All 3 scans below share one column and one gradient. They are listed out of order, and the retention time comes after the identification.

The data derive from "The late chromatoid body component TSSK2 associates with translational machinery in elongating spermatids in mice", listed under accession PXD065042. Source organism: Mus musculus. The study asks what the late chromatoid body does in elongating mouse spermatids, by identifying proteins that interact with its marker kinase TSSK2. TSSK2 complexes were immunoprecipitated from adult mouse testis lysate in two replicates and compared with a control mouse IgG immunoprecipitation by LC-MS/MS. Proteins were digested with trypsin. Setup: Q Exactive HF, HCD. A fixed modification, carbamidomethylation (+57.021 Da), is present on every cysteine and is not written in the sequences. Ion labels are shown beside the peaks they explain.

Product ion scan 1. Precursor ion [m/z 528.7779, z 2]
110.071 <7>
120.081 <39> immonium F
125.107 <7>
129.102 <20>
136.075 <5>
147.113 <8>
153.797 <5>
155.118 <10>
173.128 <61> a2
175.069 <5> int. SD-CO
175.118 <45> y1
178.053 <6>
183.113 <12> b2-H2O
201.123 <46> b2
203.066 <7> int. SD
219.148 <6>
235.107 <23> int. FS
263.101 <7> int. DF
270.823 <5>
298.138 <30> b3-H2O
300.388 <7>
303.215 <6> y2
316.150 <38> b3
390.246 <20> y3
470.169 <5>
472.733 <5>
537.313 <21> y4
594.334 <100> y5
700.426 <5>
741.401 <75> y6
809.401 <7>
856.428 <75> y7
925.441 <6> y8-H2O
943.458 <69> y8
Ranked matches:
- LSDFGFSKR (very strong, 99%)
RT (min): 17.3

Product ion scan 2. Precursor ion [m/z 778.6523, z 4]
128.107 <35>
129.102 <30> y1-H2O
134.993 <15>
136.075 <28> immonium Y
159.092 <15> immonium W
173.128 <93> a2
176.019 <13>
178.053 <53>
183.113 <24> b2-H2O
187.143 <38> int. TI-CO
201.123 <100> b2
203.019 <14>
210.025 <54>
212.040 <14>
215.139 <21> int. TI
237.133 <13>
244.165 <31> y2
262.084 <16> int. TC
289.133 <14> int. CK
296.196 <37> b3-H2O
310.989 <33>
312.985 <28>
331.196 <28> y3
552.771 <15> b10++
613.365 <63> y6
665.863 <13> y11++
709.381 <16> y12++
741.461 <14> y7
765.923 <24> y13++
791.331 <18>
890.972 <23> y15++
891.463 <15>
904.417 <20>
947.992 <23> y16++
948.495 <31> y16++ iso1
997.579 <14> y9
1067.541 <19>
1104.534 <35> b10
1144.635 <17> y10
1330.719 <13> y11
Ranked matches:
- VTITCKASQDINSYLSWFQQKPGKSPK (very strong, 99%)
RT (min): 31.5

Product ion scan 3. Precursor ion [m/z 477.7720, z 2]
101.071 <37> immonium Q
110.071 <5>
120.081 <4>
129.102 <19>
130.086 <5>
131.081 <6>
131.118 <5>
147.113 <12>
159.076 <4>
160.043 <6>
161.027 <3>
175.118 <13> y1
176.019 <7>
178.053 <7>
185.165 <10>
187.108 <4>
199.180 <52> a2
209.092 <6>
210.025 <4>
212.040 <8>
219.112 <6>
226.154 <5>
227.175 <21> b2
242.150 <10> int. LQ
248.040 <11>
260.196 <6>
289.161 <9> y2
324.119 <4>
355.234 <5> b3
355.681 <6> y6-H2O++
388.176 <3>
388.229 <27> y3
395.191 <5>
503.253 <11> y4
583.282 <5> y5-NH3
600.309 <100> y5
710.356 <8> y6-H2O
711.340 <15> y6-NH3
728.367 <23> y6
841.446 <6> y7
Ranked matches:
- ILQPDVNR (very strong, 99%)
RT (min): 12.0